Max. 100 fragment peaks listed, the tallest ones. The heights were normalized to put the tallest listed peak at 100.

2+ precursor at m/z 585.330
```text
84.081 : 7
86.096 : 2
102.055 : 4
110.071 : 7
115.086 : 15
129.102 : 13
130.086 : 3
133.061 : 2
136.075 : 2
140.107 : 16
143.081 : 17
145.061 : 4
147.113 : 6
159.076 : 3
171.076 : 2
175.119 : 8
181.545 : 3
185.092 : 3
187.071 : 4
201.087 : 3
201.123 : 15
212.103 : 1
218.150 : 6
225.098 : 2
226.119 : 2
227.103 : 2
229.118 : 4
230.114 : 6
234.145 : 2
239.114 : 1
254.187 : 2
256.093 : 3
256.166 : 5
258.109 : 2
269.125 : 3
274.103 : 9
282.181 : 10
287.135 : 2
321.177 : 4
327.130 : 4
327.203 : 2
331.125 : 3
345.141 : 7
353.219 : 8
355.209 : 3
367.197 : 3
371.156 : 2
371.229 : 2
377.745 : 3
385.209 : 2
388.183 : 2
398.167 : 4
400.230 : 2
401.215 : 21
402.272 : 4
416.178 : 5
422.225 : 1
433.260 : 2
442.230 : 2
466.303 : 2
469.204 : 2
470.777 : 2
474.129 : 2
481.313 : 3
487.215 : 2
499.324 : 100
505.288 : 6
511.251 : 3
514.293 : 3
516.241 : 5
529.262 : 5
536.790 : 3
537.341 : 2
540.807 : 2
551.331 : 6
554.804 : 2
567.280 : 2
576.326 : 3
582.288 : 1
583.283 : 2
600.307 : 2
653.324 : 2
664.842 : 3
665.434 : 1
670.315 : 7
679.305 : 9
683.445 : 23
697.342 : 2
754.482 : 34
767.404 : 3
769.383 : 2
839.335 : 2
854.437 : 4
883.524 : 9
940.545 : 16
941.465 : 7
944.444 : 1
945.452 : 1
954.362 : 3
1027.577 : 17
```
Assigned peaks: 499.324 y4, 754.482 y6, 683.445 y5, 143.081 b2, 1027.577 y9, 940.545 y8, 201.123 y2-NH3, 115.086 a2, 129.102 y1-H2O, 282.181 int K(+56.03)P, 274.103 int SGE, 883.524 y7, 353.219 int AK(+56.03)P, 84.081 K-NH3 immonium, 345.141 int ASGE, 147.113 y1, 505.288 y9-H2O 2+, 230.114 b3, 218.150 y2, 256.166 int AK(+56.03), 416.178 b5, 145.061 int SG, 187.071 int GE, 398.167 b5-H2O, 102.055 E immonium, 402.272 y3, 269.125 b4-H2O, 514.293 y9 2+, 201.087 int EA, 576.326 prec-H2O 2+, 256.093 int SGE-H2O, 159.076 int AS, 377.745 y6 2+, 481.313 y4-H2O, 367.197 int EAK(+56.03)-H2O, 130.086 y1-NH3, 537.341 int AK(+56.03)PK(+56.03), 254.187 int K(+56.03)P-CO, 540.807 y10-H2O 2+, 470.777 y8 2+, 487.215 b6, 258.109 int GEA, 653.324 b7-H2O, 442.230 int GEAK(+56.03), 385.209 int EAK(+56.03), 469.204 b6-H2O, 466.303 int K(+56.03)PK(+56.03), 388.183 a5, 433.260 y7-H2O 2+, 287.135 b4, 212.103 b3-H2O
Best match: AASGEAK(+56.03)PK(+56.03)AK [90%]
Calculated mass: 1168.6452 Da | Intensity explained: 69% | Bonds covered: 9 of 10 | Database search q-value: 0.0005

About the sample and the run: Species in the dataset: Escherichia coli and Homo sapiens. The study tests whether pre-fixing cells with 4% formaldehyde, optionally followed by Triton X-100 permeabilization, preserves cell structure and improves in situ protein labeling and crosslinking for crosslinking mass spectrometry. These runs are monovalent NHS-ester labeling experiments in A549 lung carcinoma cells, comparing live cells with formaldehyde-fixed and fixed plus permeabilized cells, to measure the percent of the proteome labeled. Sample details: strain: A549; material: cells; treatment: 4% formaldehyde fixation; dose: 1 mM labeling reagent; time: 30 min labeling; medium: Ham's F-12K with 10% FBS. Enzymatic digestion was performed using trypsin. The fragmentation method was HCD, and the measurements were made on Orbitrap Eclipse.